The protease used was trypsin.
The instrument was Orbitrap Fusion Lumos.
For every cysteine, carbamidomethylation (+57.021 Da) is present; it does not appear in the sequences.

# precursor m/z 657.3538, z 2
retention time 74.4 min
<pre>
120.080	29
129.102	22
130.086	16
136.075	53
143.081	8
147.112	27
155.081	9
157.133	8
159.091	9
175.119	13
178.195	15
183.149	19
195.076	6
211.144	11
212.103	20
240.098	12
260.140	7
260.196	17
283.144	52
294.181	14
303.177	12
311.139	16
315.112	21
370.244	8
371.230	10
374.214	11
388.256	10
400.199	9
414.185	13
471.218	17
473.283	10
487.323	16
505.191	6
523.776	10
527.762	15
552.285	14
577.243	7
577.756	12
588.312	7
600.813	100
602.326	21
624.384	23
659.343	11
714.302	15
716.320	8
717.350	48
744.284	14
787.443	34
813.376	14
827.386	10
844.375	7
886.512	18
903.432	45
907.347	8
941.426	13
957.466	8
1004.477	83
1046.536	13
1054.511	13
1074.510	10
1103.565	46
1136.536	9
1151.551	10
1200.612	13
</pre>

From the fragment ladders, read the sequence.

For the precursor at m/z 657.3538 in charge state 2+, the neutral mass is 1312.693 Da.

y series read C-terminus first; origin at water plus a proton (19.018):
y1 147.112: +128.094 = K
y2 260.196: +113.084 = L/I
y3 388.256: +128.060 = Q
y4 487.323: +99.067 = V
y5 624.384: +137.061 = H
y6 787.443: +163.059 = Y
y7 886.512: +99.069 = V
y8 1046.536: +160.024 = C(+57.02)
y9 1103.565: +57.029 = G
y10 1200.612: +97.047 = P
The gap from the last y ion to the whole peptide (MH+) is 113.09, which corresponds to L/I

b ions in order from the N-terminus, measured from a proton (1.007):
b2 211.144: +210.137 = a gap, perhaps L/I + P
b? 827.386: +616.242 = a gap, left open
b? 1054.511: +227.125 = a gap, perhaps A + R, or L/I + N, or Q + V
Subtract the last b ion from the whole peptide (MH+, less water): 241.18 = a gap, perhaps K + L/I

With a calculated mass of 1312.696 Da, LPGCVYHVQLK is the matched peptide. The ladders do not distinguish L from I.

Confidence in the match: 0.99
Peak annotations:
| m/z | ion |
|---|---|
| 129.102 | y1-H2O |
| 130.086 | y1-NH3 |
| 136.075 | imm(Y) |
| 147.112 | y1 |
| 155.081 | internal-PG |
| 183.149 | a2 |
| 211.144 | b2 |
| 260.196 | y2 |
| 315.112 | internal-PGC |
| 370.244 | y3-H2O |
| 371.230 | y3-NH3 |
| 388.256 | y3 |
| 400.199 | internal-VYH |
| 487.323 | y4 |
| 523.776 | y8 2+ |
| 527.762 | b9 2+ |
| 552.285 | y9 2+ |
| 577.243 | internal-PGCVY |
| 600.813 | y10 2+ |
| 624.384 | y5 |
| 714.302 | internal-PGCVYH |
| 787.443 | y6 |
| 827.386 | b7 |
| 886.512 | y7 |
| 1046.536 | y8 |
| 1054.511 | b9 |
| 1103.565 | y9 |
| 1200.612 | y10 |